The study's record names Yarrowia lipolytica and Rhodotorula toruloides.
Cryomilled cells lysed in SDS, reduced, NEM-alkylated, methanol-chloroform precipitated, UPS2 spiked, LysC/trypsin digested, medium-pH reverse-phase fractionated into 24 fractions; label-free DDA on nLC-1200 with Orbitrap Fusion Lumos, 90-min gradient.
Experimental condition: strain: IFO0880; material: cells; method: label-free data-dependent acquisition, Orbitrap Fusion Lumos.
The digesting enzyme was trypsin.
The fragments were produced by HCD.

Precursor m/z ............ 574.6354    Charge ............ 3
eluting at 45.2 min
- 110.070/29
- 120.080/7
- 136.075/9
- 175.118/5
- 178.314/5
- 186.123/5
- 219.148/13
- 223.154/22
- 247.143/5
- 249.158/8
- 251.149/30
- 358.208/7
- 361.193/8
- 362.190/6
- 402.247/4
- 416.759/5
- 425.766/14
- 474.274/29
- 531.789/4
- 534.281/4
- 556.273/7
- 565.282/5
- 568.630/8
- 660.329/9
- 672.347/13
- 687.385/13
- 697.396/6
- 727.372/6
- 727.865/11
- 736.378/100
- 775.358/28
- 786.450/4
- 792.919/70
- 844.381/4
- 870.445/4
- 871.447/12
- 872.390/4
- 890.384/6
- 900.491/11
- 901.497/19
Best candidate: HLQLAIRNDEELDR
Confidence: highly likely, 90%
Next best: n/a
Modifications: none
Calculated monoisotopic mass: 1720.8856 Da
Mass error: -0.7 ppm
Bond coverage: 6 of 13
Measured neutral mass: 1720.884 Da
Residues the ladder does not order: L4-R7, N8-E11, L12-D13
Fragment assignments: 110.070 [immonium H], 175.118 [y1], 223.154 [a2], 251.149 [b2], 361.193 [b3-H2O], 416.759 [b7++], 474.274 [b4-H2O], 568.630 [precursor-H2O+++], 660.329 [b11++], 672.347 [y11++], 727.372 [y12-H2O++], 727.865 [y12-NH3++], 736.378 [y12++], 792.919 [y13++], 890.384 [y7]